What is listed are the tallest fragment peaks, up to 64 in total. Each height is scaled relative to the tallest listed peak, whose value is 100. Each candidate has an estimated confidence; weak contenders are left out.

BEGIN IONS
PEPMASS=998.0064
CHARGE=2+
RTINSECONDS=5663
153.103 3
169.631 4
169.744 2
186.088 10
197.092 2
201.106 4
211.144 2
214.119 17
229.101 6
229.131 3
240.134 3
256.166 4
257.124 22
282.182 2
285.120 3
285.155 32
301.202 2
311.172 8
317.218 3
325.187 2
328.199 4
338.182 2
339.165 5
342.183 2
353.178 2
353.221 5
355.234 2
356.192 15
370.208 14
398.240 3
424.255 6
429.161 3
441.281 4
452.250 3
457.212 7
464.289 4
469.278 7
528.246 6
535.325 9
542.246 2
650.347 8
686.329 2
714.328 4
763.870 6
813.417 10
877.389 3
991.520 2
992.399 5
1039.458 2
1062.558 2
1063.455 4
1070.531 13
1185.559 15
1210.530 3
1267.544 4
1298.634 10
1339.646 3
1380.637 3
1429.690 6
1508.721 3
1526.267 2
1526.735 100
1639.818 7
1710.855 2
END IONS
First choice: VNAALPMIDAWYDAFGIK
Reliability: very high
Molecular formula: C94H139N21O25S; Mass error: +0.5 ppm; Explained intensity: 82%; From protein: Endopeptidase PepO (pepO, D8DW82); Position in protein: 643-660; Protein's organism: Segatella baroniae; Observed mass: 1993.998 Da; Order not shown by the fragments: V1-N2, A10-W11, G16-K18
Identified fragments: int NA 186.088, b2-17 197.092, int PM-28 201.106, int LP 211.144, b2 214.119, int PM 229.101, int AAL 256.166, int NAA 257.124, int ALP 282.182, b3 285.155, y3 317.218, a4 328.199, b4-18 338.182, b4-17 339.165, int LPM 342.183, int AALP 353.221, b4 356.192, int NAAL 370.208, a5 441.281, b5-17 452.250, int PMID 457.212, y4 464.289, b5 469.278, int PMIDA 528.246, y5 535.325, y6 650.347, int PMIDAW 714.328, y13^2 763.870, y7 813.417, y9 1070.531, y10 1185.559, y11 1298.634, y12 1429.690, y13-18 1508.721, y13 1526.735, y14 1639.818, y15 1710.855

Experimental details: Material from Segatella baroniae B14 was analysed. Sample conditions: strain: B14; material: cells; medium: M2-B. Proteins were subjected to digestion with trypsin. The instrument was Q Exactive HF, and the fragmentation method was HCD.